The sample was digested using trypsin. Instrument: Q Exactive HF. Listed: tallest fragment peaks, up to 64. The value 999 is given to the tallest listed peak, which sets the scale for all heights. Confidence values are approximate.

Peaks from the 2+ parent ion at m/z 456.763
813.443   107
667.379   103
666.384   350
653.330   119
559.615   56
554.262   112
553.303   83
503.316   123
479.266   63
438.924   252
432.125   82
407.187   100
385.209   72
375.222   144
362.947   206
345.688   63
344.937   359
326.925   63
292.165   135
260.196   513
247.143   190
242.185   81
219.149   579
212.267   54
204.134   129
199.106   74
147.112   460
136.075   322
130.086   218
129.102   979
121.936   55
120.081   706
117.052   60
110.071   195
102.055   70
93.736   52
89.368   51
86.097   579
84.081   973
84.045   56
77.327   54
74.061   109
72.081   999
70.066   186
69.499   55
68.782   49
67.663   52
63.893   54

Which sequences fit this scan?
VFYKDLK (99%)

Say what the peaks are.
| m/z | ion |
|---|---|
| 147.112 | y1 |
| 260.196 | y2 |
| 375.222 | y3 |
| 503.316 | y4 |
| 666.384 | y5 |
| 813.443 | y6 |
| 247.143 | b2 |
| 653.330 | b5 |
| 129.102 | y1-H2O |
| 130.086 | y1-NH3 |
| 242.185 | y2-H2O |
| 219.149 | a2 |
| 292.165 | int. YK |
| 554.262 | int. FYKD |
| 72.081 | V immonium |
| 84.081 | K-NH3 immonium |
| 86.097 | L/I immonium |
| 120.081 | F immonium |
| 136.075 | Y immonium |

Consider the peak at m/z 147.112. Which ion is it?
m/z 147.112 is labelled y1, which refers to the last residue (K), charge 1+.